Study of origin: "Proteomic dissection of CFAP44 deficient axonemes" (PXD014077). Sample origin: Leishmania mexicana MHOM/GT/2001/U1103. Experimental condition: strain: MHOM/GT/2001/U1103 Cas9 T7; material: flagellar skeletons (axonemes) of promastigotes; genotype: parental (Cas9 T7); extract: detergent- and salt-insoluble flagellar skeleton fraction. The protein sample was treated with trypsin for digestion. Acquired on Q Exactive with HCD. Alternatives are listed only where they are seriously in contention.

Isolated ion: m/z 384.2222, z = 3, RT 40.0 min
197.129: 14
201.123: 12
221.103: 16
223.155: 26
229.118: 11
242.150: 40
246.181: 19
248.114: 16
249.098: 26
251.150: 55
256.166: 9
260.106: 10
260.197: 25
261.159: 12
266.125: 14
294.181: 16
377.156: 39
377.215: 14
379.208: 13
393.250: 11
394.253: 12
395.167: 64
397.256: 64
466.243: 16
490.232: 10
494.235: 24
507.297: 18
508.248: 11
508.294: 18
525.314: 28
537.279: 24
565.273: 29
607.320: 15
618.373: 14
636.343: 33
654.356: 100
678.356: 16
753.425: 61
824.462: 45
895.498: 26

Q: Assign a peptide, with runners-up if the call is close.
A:
1. GVVAAVEQHLK - highly likely, 90%

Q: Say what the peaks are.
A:
ion	m/z
y2	260.197
y3	397.256
y4	525.314
y5	654.356
y6	753.425
y6++	377.215
y7	824.462
y8	895.498
b3	256.166
y5-H2O	636.343
VE-CO internal	201.123
HL-CO internal	223.155
VE internal	229.118
VAA internal	242.150
HL internal	251.150
QH internal	266.125
EQH-H2O internal	377.156
QHL internal	379.208
EQH internal	395.167
VEQH internal	494.235
EQHL internal	508.248

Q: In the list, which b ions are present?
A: b3.